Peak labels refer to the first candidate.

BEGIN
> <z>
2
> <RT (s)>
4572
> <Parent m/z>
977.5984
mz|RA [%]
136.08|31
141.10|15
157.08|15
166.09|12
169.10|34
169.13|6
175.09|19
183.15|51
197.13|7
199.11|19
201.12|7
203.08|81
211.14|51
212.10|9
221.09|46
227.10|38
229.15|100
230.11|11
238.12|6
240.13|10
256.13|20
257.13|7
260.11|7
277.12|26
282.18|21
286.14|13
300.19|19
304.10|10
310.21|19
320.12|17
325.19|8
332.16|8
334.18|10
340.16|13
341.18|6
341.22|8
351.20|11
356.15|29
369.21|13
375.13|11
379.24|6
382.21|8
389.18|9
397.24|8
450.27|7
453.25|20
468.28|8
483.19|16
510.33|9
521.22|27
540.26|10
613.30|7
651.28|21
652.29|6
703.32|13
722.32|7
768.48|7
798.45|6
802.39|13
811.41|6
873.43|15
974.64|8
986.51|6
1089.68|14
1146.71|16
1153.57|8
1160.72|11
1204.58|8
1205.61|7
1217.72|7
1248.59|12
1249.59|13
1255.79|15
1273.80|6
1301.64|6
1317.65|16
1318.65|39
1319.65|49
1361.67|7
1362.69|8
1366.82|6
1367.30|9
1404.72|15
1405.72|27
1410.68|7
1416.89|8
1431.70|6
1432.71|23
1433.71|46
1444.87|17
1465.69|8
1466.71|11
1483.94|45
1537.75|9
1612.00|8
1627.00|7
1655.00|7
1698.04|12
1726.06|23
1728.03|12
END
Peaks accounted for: y(2) = 229.15; y(3) = 300.19; y(5) = 510.33; y(11) = 1089.68; y(12) = 1160.72; y(13) = 1273.80; y(15) = 1483.94; y(17) = 1612.00; b(3) = 230.11; b(16) = 1444.87; b(18) = 1655.00; b(19) = 1726.06; y(2)-H2O = 211.14; y(3)-H2O = 282.18; b(3)-H2O = 212.10; b(4)-H2O = 325.19; b(5)-H2O = 382.21; b(6)-H2O = 453.25; a(18) = 1627.00; a(19) = 1698.04
Ranking:
* GATIGAPLLAPRLAAAPIAPL	highly likely
PTMs: none
Theoretical neutral mass: 1953.1775 Da
Matched intensity: 25%
Bonds covered: 9 of 20
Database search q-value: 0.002
Order taken from the database: G1-T3, G5-A6, P7-L8, P11-A16, P17-I18, P20-L21

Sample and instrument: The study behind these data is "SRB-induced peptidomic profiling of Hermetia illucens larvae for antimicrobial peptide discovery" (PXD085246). This one is from Hermetia illucens. Whole larvae collected 24 h after injection were ground in liquid nitrogen and lysed in 8 M urea with protease inhibitor, sonicated and centrifuged; peptides were collected by ultrafiltration and analysed by EASY-nLC 1200 nanoLC-MS/MS on a Q Exactive HF-X. Conditions of this sample: material: whole larvae; time: fifth-instar larvae, 24 h after challenge; treatment: untreated control; extract: 8 M urea lysate, ultrafiltration filtrate (peptides). Peptides analyzed as is, no protease digest. Tandem mass spectra were obtained on Q Exactive HF-X by means of HCD fragmentation.